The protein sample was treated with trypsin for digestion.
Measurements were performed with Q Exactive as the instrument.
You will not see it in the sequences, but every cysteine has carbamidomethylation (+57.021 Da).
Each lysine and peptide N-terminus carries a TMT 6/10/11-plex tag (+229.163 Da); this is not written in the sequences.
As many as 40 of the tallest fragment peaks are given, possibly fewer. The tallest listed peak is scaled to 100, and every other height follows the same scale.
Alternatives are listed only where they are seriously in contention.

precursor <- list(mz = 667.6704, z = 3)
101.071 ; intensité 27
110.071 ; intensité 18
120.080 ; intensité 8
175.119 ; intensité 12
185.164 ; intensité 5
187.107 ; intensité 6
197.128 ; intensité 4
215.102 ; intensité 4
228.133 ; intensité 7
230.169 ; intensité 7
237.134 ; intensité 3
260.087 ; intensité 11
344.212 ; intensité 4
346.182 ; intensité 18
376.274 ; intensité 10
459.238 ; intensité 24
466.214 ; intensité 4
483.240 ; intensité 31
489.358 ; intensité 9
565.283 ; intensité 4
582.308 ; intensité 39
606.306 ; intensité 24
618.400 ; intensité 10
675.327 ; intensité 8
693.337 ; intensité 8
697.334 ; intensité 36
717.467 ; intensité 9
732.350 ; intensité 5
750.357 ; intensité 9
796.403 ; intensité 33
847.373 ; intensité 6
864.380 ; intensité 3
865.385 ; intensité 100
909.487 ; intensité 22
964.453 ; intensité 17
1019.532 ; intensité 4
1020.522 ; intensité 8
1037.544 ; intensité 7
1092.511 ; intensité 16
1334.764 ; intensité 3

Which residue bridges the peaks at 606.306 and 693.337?
They sit 87.031 apart, and that matches serine (S) (residue mass 87.032).

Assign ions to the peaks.
y1+ = 175.119; y3+ = 346.182; y4+ = 483.240; y5+ = 582.308; y6+ = 697.334; y7+ = 796.403; y8+ = 909.487; y9+ = 1037.544; b1+ = 344.212; b2+ = 459.238; b3+ = 606.306; b4+ = 693.337; b5+ = 750.357; b6+ = 865.385; b7+ = 964.453; b8+ = 1092.511; y4-NH3+ = 466.214; y5-NH3+ = 565.283; y9-H2O+ = 1019.532; y9-NH3+ = 1020.522; b4-H2O+ = 675.327; b5-H2O+ = 732.350; b6-H2O+ = 847.373; internal DV-CO = 187.107; internal DV = 215.102; internal VQ = 228.133; internal VH = 237.134; internal SGD = 260.087; imm(Q) = 101.071; imm(H) = 110.071; imm(F) = 120.080; intact tag = 230.169

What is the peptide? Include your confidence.
NDFSGDVQLVDVHGNR, probability 99%

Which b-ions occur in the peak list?
b1, b2, b3, b4, b5, b6, b7 and b8.

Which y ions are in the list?
y1, y3, y4, y5, y6, y7, y8 and y9.